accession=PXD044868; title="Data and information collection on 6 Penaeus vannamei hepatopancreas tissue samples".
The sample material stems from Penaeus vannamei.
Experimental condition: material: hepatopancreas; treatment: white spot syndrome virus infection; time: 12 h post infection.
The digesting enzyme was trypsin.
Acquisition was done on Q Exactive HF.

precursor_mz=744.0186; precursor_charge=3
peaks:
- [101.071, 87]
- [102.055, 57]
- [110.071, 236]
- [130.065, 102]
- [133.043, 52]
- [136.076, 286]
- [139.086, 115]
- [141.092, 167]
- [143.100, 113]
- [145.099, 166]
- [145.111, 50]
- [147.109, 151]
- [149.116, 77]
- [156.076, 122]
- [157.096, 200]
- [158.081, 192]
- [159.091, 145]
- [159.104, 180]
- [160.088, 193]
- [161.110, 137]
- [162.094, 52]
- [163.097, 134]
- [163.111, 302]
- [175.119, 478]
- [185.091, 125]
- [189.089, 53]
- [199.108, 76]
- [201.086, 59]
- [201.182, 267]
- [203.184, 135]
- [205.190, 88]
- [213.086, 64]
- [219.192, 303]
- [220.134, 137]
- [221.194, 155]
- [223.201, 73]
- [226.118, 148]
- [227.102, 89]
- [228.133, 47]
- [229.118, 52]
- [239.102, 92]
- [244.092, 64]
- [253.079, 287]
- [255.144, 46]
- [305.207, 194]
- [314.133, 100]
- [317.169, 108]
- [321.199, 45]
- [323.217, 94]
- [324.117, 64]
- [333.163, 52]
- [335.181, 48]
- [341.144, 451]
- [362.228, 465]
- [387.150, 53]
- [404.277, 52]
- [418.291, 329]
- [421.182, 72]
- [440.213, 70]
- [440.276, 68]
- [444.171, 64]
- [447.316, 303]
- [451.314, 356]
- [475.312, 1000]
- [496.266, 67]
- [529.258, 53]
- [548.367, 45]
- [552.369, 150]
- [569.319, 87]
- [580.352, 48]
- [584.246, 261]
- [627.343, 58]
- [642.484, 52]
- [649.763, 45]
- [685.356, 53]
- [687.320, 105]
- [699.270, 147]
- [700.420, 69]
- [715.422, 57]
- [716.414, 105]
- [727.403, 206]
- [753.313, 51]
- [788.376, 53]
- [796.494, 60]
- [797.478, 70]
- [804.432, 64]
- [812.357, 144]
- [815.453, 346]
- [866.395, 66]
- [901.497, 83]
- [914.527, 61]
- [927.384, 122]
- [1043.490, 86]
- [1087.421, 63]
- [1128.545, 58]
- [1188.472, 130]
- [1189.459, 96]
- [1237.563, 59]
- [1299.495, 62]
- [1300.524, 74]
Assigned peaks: 175.119 = y1 +R, 421.182 = y3 +MD, 584.246 = y4 +Y, 699.270 = y5 +D, 812.357 = y6 +I, 927.384 = y7 +D, 1087.421 = y8 +C[Carbamidomethyl], 1188.472 = y9 +T, 362.228 = b1 +[iTRAQ8plex]-G, 475.312 = b2 +I, 700.420 = b4 +PQ, 815.453 = b5 +D, 914.527 = b6 +V, 1299.495 = y10-NH3, 649.763 = y10-H2O^2, 447.316 = a2, 341.144 = int(PQD), 440.213 = int(PQDV), 101.071 = imm(Q), 133.043 = imm(C(cam)), 136.076 = imm(Y)
Proposed peptides: {"[iTRAQ8plex]-GIPQDVQTC[Carbamidomethyl]DIDYMDR": "very strong, 99%"}
Mods: an iTRAQ 8-plex tag on the N-terminus and carbamidomethylation on C9
Precursor error: -0.4 ppm
Backbone bonds with an ion: 13 of 15
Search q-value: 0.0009
Protein: Alpha glucosidase (glu, Q9NFY8)
Location: 339-354
Protein's organism: Penaeus vannamei
Termini: one end was not made by the enzyme